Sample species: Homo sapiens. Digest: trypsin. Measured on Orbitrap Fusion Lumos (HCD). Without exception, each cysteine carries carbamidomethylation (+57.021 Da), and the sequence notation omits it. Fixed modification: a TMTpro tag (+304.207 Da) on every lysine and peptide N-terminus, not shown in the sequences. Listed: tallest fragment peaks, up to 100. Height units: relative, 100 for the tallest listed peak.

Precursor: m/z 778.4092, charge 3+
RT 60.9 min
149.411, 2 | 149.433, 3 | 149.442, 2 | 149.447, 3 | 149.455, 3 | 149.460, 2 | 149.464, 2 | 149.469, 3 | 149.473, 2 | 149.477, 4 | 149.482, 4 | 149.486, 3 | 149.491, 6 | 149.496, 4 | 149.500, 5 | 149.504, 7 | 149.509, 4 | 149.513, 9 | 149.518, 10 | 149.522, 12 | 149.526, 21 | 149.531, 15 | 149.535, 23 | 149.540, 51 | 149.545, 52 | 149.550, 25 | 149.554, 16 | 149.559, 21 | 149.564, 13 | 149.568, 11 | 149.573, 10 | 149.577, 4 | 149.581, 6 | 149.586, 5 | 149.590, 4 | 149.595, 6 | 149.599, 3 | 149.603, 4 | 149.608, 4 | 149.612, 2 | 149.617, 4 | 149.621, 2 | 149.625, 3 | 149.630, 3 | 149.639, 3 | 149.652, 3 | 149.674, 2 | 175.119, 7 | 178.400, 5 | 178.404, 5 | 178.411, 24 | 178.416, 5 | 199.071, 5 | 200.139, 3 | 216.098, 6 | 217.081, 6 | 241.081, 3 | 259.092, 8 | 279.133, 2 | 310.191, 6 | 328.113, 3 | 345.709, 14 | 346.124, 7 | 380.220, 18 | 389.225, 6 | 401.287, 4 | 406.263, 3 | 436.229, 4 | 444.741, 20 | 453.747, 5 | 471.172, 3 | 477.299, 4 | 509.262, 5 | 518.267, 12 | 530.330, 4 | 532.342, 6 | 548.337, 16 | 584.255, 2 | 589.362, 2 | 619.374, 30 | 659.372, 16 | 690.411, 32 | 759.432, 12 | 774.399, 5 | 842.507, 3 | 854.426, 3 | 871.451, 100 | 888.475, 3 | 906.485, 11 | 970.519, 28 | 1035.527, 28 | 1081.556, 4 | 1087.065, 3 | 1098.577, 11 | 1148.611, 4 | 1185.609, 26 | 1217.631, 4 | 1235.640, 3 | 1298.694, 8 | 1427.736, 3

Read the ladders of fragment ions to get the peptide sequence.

The uncharged mass of the precursor at m/z 778.4092 (3+) is 2332.206 Da.

y ladder (C-terminus first), start = water + proton (19.018):
y1 175.119: +156.101 = R
y3 401.287: +226.168 = maybe L/I + L/I
y4 530.330: +129.043 = E
y5 659.372: +129.042 = E
y6 774.399: +115.027 = D
y7 871.451: +97.052 = P
y8 970.519: +99.068 = V
y9 1098.577: +128.058 = Q
y10 1185.609: +87.032 = S
y11 1298.694: +113.085 = L/I
y12 1427.736: +129.042 = E
Subtract the last y ion from the whole peptide (MH+): 905.48 = unidentified residues

Reading from the N-terminal end, the b series starts at a proton (1.007):
b1 406.263: +405.256 = T with the terminal +304.21
b2 477.299: +71.036 = A
b3 548.337: +71.038 = A
b4 619.374: +71.037 = A
b5 690.411: +71.037 = A
b7 906.485: +216.074 = a gap that fits D + T, or E + S (order open)
b8 1035.527: +129.042 = E
b9 1148.611: +113.084 = L/I
b10 1235.640: +87.029 = S

What the steps support is TAAAA{216.074}ELSQVPDEE{226.168}R; they leave the rest open. Leu and Ile weigh the same, so both are written L.

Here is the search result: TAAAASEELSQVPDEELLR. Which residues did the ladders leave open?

Gap 216.074 -> SE (216.075)
Gap 226.168 -> LL (226.168)
Total: 2332.208 Da calculated, 2332.206 Da from the precursor.

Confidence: 0.99
Annotated peaks: 871.451 is y7; 690.411 is b5; 619.374 is b4; 970.519 is y8; 1035.527 is b8; 1185.609 is y10; 659.372 is y5; 548.337 is b3; 759.432 is b6-H2O; 1098.577 is y9; 906.485 is b7; 1298.694 is y11; 346.124 is int SEE; 175.119 is y1; 774.399 is y6; 477.299 is b2; 530.330 is y4; 401.287 is y3; 1081.556 is y9-NH3; 1217.631 is b10-H2O; 436.229 is y7 2+; 1148.611 is b9; 888.475 is b7-H2O; 471.172 is int PDEE; 854.426 is y7-NH3; 1235.640 is b10; 328.113 is int SEE-H2O; 1427.736 is y12; 406.263 is b1; 584.255 is int PDEEL